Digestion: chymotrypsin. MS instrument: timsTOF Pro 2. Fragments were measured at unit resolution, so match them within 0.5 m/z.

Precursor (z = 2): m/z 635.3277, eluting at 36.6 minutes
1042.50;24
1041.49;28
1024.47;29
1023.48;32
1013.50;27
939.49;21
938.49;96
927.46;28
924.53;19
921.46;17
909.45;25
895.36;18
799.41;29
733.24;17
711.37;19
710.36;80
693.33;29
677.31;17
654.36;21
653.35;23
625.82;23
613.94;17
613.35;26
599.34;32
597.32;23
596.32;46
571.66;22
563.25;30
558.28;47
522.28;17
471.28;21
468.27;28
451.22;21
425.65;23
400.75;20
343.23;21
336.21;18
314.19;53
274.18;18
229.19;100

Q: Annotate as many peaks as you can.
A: [(229.19, "y2+"), (343.23, "y3+"), (471.28, "y4+"), (599.34, "y5+"), (938.49, "y8+"), (558.28, "b5+"), (799.41, "b7+"), (927.46, "b8+"), (1041.49, "b9+"), (921.46, "y8-NH3+"), (314.19, "b3-H2O+"), (653.35, "b6-H2O+"), (909.45, "b8-H2O+"), (1023.48, "b9-H2O+"), (1013.50, "a9+"), (939.49, "y8+ 13C")]

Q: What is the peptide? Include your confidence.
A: MSLPELQQNPL
Reliability: 0.99

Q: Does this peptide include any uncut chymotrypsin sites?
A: n = 1; after L6.

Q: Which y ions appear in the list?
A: y2, y3, y4, y5 and y8.

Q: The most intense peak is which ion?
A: Identity of m/z 229.19: y2+ - the last 2 residues (PL), charge 1+.

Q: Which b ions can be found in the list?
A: b5, b7, b8 and b9.